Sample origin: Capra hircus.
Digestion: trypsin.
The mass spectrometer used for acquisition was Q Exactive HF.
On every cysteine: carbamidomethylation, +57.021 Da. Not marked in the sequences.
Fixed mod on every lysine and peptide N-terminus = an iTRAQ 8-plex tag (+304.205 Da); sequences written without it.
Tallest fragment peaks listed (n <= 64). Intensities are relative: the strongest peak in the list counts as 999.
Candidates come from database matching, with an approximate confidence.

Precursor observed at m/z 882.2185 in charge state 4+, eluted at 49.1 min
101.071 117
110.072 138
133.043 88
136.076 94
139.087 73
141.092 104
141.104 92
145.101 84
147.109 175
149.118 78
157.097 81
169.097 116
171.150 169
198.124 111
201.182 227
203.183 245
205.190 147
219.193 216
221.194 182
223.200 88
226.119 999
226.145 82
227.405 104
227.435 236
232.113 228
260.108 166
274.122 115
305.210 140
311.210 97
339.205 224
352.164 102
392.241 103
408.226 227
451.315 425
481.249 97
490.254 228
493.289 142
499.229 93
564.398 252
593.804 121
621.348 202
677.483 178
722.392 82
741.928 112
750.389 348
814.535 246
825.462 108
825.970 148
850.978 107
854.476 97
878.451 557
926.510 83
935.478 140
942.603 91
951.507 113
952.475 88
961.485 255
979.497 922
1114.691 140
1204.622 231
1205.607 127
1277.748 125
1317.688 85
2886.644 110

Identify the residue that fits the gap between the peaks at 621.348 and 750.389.
Peak-to-peak difference 129.041; matches glutamate (E), residue mass 129.043.

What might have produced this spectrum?
STQEQTPQICVVGSGPAGFYTAQHLLK
Match confidence: firm, 99%

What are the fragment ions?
{"451.32": "y1", "564.40": "y2", "677.48": "y3", "814.54": "y4", "942.60": "y5", "1114.69": "y7", "1277.75": "y8", "825.46": "y12^2", "392.24": "b1", "493.29": "b2", "621.35": "b3", "750.39": "b4", "878.45": "b5", "979.50": "b6", "1204.62": "b8", "1317.69": "b9", "961.49": "b6-H2O", "722.39": "a4", "157.10": "int(VG)", "169.10": "int(PA)", "198.12": "int(PQ-CO)", "226.12": "int(PQ)", "274.12": "int(IC)", "499.23": "int(PQIC)", "101.07": "imm(Q)", "110.07": "imm(H)", "133.04": "imm(C(cam))", "136.08": "imm(Y)", "305.21": "cleaved tag", "825.97": "y12^2 iso1"}